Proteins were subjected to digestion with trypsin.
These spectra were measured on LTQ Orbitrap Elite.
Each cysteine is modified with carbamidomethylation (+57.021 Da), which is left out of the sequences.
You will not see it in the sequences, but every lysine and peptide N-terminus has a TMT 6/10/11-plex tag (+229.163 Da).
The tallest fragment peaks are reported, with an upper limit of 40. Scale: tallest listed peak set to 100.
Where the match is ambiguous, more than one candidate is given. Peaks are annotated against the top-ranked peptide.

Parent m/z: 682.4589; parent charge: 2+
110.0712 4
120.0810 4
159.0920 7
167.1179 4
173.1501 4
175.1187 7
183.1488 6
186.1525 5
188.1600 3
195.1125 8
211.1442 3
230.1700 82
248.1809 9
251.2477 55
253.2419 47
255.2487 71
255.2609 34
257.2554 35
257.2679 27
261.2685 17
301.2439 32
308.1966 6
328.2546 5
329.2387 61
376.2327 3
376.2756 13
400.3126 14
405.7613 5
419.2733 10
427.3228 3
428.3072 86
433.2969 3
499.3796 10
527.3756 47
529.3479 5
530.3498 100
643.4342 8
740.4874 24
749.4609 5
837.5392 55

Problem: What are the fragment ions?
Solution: 376.2756: y(1)+ | 433.2969: y(2)+ | 530.3498: y(3)+ | 643.4342: y(4)+ | 740.4874: y(5)+ | 837.5392: y(6)+ | 419.2733: y(6)++ | 329.2387: b(1)+ | 428.3072: b(2)+ | 527.3756: b(3)+ | 301.2439: a(1)+ | 400.3126: a(2)+ | 499.3796: a(3)+ | 167.1179: internal PP-CO | 183.1488: internal PL-CO | 195.1125: internal PP | 211.1442: internal PL | 308.1966: internal PPL | 230.1700: cleaved tag

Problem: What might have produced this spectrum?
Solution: VVVPPLPGK [near certain]

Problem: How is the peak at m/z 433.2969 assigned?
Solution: mz=433.2969; ion=y(2)+; description=the last 2 residues (GK), charge 1+